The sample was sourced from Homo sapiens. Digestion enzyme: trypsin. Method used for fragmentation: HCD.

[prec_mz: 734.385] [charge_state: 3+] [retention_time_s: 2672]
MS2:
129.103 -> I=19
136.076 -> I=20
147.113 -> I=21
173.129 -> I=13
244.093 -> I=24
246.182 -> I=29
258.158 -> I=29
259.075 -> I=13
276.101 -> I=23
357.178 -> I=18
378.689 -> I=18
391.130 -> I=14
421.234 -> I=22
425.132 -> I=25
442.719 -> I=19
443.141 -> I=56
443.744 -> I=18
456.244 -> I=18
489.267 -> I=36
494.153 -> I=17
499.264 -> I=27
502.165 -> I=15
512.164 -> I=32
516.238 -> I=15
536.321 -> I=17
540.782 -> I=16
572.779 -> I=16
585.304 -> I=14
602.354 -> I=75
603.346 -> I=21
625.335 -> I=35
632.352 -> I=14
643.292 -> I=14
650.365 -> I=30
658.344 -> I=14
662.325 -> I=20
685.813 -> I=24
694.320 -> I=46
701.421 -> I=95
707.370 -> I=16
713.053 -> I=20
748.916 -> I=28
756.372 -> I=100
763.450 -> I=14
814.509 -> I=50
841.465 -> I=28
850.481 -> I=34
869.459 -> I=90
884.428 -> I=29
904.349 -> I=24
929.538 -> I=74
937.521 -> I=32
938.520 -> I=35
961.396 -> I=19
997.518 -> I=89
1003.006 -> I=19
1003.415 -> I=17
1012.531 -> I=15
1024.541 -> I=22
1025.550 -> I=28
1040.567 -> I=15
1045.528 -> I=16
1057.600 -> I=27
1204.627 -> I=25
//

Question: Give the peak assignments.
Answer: 129.103 [y1-H2O], 147.113 [y1], 244.093 [internal QD], 246.182 [y2], 276.101 [internal QM[Oxidation]], 357.178 [internal QDI], 378.689 [b6^2+], 391.130 [internal M[Oxidation]QD], 456.244 [internal QDIV], 489.267 [y4], 499.264 [b8^2+], 572.779 [b9^2+], 602.354 [y5], 625.335 [b5], 643.292 [internal PREEM], 658.344 [y11-NH3^2+], 685.813 [b11-NH3^2+], 694.320 [b11^2+], 701.421 [y6], 713.053 [parent-CH4SO^3+], 756.372 [b6], 814.509 [y7], 841.465 [a7], 869.459 [b7], 929.538 [y8], 997.518 [b8], 1040.567 [y9-NH3], 1057.600 [y9], 1204.627 [y10]

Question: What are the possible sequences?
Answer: IPREEMLQM[Oxidation]QDIVLNEVK (prob. 99%)

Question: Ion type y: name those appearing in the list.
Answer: y1, y2, y4, y5, y6, y7, y8, y9 and y10.